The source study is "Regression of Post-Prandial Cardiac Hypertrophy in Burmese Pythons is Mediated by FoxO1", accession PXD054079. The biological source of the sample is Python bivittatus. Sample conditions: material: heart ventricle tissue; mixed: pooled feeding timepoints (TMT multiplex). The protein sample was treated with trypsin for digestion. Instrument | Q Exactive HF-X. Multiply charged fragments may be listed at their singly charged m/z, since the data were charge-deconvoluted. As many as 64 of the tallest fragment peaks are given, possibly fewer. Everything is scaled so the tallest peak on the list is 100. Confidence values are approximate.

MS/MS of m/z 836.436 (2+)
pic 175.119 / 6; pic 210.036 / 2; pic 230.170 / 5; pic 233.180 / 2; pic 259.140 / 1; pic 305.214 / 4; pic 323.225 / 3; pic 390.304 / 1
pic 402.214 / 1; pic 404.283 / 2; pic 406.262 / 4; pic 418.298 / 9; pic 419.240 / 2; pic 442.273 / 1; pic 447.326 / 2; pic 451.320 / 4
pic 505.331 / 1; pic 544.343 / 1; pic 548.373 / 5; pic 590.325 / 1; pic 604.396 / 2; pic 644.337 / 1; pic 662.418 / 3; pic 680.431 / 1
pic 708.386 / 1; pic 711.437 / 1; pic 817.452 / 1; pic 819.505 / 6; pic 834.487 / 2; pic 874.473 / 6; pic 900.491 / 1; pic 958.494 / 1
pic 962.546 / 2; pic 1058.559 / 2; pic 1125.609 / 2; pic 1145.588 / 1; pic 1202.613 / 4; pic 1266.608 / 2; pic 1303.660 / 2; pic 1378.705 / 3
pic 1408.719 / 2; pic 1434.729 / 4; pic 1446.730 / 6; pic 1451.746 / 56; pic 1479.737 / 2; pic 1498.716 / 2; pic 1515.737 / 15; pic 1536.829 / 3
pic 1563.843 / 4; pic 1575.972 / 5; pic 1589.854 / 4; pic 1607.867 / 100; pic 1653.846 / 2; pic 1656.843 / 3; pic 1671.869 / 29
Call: [TMTpro]-TGSGTM[Oxidation]NLGGSLTR
Confidence: 0.90
Other candidates: none in contention
Calculated mass: 1670.8582 Da; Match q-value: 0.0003; Protein match: F-actin-capping protein subunit beta (CAPZB, A0A9F3QUQ4); Location: 95-108; Protein's organism: Python bivittatus; Residues the ladder does not order: G2-T5, N7-L8, G9-T13
Peaks accounted for: precursor = 1671.869, y1 = 175.119, b1 = 406.262, y13-CH4SO = 1202.613, intact tag = 305.214, b12-H2O = 1378.705, b13-H2O = 1479.737, y11-CH4SO = 1058.559, y13 = 1266.608, y8 = 817.452, y2-NH3 = 259.140, y12-CH4SO = 1145.588, y6 = 590.325, y9-CH4SO = 900.491, b5 = 708.386